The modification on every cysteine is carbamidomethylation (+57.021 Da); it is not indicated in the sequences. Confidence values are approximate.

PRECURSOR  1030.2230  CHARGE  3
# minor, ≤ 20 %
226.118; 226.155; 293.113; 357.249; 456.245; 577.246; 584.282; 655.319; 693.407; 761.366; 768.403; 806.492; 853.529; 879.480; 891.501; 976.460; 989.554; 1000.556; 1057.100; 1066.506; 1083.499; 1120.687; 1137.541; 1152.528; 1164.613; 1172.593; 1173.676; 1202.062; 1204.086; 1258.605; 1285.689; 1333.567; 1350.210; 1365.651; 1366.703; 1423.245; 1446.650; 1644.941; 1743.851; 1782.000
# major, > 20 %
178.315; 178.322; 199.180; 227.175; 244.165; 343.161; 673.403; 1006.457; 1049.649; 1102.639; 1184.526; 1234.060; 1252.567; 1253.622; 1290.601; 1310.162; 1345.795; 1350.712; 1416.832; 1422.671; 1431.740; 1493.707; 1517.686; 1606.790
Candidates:
1. IIYEDDQVLAFHDIAPQAPVHFLVIPK | very strong
Mods: none | Chemical formula: C147H222N34O39 | Monoisotopic mass: 3087.6433 Da | Error: +1.2 ppm | Intensity explained: 47% | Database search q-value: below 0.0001
Peak assignments: 244.165: y(2)+ +PK | 357.249: y(3)+ +I | 853.529: y(7)+ | 1049.649: y(9)+ +PV | 1120.687: y(10)+ +A | 1345.795: y(12)+ +PQ | 673.403: y(12)++ | 1416.832: y(13)+ +A | 1644.941: y(15)+ +DI | 1782.000: y(16)+ +H | 891.501: y(16)++ | 1000.556: y(18)++ +AF | 1057.100: y(19)++ +L | 1285.689: y(23)++ | 1350.210: y(24)++ +E | 1431.740: y(25)++ +Y | 227.175: b(2)+ +II | 976.460: b(8)+ | 1743.851: b(15)+ | 1366.703: b(24)++ | 1423.245: b(25)++ +I | 226.155: y(2)-H2O+ | 199.180: a(2)+ | 226.118: int(PQ) | 293.113: int(YE) | 343.161: int(DQV) | 456.245: int(DQVL) | 693.407: int(PVHFLV) | 1350.712: y(24)++ M+1

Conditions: Conditions of this sample: organism: Homo sapiens; method: Orbitrap Fusion Lumos, trypsin digest, EThcD. Proteins were proteolysed with trypsin. Fragmentation mode: HCD.